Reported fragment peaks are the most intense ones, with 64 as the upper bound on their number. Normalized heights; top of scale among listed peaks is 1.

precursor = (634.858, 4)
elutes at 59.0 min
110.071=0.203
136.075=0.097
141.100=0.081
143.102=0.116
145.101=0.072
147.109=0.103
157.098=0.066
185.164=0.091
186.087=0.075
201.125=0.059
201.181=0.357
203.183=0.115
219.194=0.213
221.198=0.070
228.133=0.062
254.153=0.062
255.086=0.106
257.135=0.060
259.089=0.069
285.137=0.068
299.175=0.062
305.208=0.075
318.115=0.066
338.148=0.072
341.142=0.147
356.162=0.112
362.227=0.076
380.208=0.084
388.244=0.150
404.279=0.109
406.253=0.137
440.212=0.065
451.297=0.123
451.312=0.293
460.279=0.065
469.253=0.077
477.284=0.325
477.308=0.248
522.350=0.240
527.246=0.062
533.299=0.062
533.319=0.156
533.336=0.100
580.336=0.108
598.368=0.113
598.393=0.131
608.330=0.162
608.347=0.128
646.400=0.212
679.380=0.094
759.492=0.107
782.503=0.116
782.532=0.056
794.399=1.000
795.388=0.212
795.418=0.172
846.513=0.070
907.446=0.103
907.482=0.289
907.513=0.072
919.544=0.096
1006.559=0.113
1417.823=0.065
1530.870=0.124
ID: (itraq8)-TAMADLVLANLEAHFLAK(itraq8)
Confidence: 99%
Modified residues: an iTRAQ 8-plex tag on the N-terminus and an iTRAQ 8-plex tag on K18; Formula: C101[13C]14H190N28[15N]2O31S; Monoisotopic mass: 2535.4344 Da; Explained intensity: 39%; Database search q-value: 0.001
Fragment annotation: y1 = 451.312, y2 = 522.350, y4 = 782.503, y5 = 919.544, y5++ = 460.279, y11 = 1530.870, b1 = 406.253, b3 = 608.330, b4 = 679.380, b5 = 794.399, b6 = 907.482, b7 = 1006.559, b11 = 1417.823, y8-NH3++ = 608.347, a3 = 580.336, int. AHFL = 469.253, immonium H = 110.071, tag ion = 305.208

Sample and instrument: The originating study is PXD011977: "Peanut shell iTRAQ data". Sample from Arachis hypogaea. Sample details: run type: fraction series; material: shell; extract: high-pH reversed-phase peptide fraction; itraq channels: mixed treatment conditions. The proteins had been digested by trypsin. Run on TripleTOF 5600.